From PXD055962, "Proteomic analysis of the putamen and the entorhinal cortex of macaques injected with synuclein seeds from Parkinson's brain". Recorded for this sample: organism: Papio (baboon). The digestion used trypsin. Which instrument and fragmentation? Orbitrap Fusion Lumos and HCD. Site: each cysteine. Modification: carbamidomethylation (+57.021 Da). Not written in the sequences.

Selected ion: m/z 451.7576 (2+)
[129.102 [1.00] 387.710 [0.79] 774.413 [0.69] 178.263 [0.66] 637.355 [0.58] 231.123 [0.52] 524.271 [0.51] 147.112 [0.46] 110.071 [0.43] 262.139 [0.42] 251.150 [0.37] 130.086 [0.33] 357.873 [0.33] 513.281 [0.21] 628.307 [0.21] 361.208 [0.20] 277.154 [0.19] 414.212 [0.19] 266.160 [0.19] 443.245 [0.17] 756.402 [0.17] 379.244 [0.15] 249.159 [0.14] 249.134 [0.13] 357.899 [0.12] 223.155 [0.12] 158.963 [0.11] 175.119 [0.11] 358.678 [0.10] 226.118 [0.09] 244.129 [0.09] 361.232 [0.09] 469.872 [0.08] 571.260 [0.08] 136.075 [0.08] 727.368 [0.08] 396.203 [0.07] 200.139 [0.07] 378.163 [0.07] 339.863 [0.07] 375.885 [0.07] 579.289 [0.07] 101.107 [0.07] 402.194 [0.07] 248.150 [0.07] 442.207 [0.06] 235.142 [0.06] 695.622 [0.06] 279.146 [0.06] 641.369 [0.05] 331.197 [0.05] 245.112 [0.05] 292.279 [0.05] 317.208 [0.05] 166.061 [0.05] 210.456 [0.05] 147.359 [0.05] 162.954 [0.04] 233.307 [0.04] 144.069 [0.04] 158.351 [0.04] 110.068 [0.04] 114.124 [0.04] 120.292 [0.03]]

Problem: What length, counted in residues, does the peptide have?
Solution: 7 residues long.

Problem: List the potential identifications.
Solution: KHLYVDK
Conf.: firm, 99%
Alternative assignments: -

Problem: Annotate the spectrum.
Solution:
101.107,a1
110.071,imm. H
129.102,y1-18
130.086,y1-17
136.075,imm. Y
147.112,y1
223.155,internal-HL-28
244.129,y2-18
245.112,y2-17
248.150,b2-18
249.134,b2-17
249.159,internal-LY-28
251.150,internal-HL
262.139,y2
266.160,b2
277.154,internal-LY
361.208,y3
361.232,b3-18
378.163,internal-YVD
379.244,b3
387.710,y6^2
414.212,internal-HLY
443.245,precursor-17^2
513.281,internal-HLYV
524.271,y4
637.355,y5
641.369,b5
756.402,b6
774.413,y6

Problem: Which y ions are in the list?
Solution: y1, y2, y3, y4, y5 and y6.